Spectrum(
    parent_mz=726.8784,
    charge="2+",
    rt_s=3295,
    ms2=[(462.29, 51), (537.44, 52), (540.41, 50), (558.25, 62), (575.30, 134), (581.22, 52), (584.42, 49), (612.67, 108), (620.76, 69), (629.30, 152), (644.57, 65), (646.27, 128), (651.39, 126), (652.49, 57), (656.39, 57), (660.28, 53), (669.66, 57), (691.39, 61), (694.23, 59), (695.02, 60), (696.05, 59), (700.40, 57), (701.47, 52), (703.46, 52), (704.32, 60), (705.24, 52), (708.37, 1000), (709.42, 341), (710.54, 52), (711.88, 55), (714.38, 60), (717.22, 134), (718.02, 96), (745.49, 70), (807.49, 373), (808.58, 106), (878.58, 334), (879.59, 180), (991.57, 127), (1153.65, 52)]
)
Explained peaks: 708.37 is y6+; 807.49 is y7+; 709.42 is y6+ iso1; 878.58 is y8+; 879.59 is y8+ iso1; 629.30 is b6-NH3+; 575.30 is b5+; 646.27 is b6+; 991.57 is y9+; 651.39 is y5+; 808.58 is y7+ iso1; 745.49 is b7+; 558.25 is b5-NH3+; 691.39 is y6-NH3+; 652.49 is y5+ iso1; 537.44 is y4+; 462.29 is b4+
Sequences that fit:
  FANELAVGNYNIK (0.99)
PTMs: none
Formula: C66H101N17O20
Calculated mass: 1451.7409 Da
Explained intensity: 70%

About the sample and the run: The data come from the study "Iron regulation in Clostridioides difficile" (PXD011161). Species sampled: Clostridioides difficile 050-P50-2011. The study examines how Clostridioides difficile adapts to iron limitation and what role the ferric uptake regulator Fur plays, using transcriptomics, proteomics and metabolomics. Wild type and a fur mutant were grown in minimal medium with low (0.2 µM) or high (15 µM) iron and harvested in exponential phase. Protein cleavage by trypsin. The instrument was LTQ Orbitrap Elite, and the fragmentation method was CID. MS2 resolution: low (0.5 m/z tolerance).